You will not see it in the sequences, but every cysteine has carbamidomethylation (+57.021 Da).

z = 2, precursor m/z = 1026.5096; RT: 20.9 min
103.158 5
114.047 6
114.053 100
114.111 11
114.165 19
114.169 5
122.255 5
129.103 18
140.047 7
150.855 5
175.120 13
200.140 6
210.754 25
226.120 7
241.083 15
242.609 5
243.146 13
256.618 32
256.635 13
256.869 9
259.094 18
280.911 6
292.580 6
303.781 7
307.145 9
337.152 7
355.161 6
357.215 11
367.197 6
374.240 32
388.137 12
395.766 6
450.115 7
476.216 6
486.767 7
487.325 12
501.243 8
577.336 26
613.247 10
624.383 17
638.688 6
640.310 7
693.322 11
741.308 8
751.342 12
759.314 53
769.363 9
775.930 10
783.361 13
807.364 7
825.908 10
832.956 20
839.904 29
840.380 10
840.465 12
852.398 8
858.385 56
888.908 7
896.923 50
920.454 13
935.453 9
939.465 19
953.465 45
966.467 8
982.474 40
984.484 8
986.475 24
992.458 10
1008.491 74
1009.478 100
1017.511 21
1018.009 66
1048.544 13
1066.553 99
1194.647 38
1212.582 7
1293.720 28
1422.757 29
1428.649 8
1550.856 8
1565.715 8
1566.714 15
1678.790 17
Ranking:
- [+42.0106]-SEENKEVKPESEHINLK 90%
PTMs: acetylation on the N-terminus
Chemical formula: C87H142N24O33
Theoretical neutral mass: 2051.0171 Da
Bonds covered: 13 of 16
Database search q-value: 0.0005
Precursor neutral mass: 2051.005 Da
Residues the ladder does not order: S1-E2, P9-E10, S11-E12
Peak labels:
129.10 y(1)-H2O
241.08 b(2)-H2O
243.15 internal NK
259.09 b(2)
357.22 y(3)-NH3
374.24 y(3)
388.14 b(3)
487.33 y(4)
613.25 b(5)-NH3
624.38 y(5)
693.32 internal PESEHI
741.31 b(6)-H2O
759.31 b(6)
775.93 y(13)(2+)
783.36 b(13)(2+)
832.96 y(14)(2+)
839.90 b(14)(2+)
840.38 b(7)-H2O
840.47 y(7)
858.39 b(7)
896.92 b(15)(2+)
953.47 b(16)(2+)
986.48 b(8)
1017.51 p-H2O(2+)
1018.01 p-NH3(2+)
1048.54 y(9)-H2O
1066.55 y(9)
1194.65 y(10)
1212.58 b(10)
1293.72 y(11)
1422.76 y(12)
1428.65 b(12)
1550.86 y(13)
1565.72 b(13)
1566.71 b(13) 13C
1678.79 b(14)

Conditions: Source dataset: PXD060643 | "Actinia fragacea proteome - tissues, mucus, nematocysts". Organism(s): Actinia fragacea. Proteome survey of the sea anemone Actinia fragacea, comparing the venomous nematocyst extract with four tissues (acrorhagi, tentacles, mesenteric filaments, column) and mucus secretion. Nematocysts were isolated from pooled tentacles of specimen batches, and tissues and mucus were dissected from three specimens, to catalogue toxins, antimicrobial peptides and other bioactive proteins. Sample conditions: extract: SDT buffer protein extract, trypsin digest. The peptides come from proteins digested with trypsin. The mass spectrometer used was Q Exactive HF, with HCD as the fragmentation method.